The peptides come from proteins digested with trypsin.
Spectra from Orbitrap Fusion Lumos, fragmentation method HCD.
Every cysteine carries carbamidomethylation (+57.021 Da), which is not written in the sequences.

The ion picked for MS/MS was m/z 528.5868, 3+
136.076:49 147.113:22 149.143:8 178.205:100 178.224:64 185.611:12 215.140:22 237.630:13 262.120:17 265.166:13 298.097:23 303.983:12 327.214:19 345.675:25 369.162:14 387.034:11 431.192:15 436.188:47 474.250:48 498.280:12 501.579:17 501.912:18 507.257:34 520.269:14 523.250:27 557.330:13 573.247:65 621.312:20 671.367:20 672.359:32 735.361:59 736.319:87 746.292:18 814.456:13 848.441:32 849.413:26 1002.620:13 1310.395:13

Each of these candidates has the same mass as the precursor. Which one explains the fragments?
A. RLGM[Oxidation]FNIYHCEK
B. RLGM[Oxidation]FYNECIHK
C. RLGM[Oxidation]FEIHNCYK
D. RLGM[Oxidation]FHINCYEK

Select A (RLGM[Oxidation]FNIYHCEK).

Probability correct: 99%
Peaks accounted for:
* 136.08 = imm. Y
* 147.11 = y1
* 237.63 = b4++
* 262.12 = internal FN
* 298.10 = internal HC
* 327.21 = b3
* 436.19 = y3
* 474.25 = b4
* 507.26 = prec-CH4SO+++
* 573.25 = y4
* 621.31 = b5
* 671.37 = b6-CH4SO
* 735.36 = b6
* 736.32 = y5
* 848.44 = b7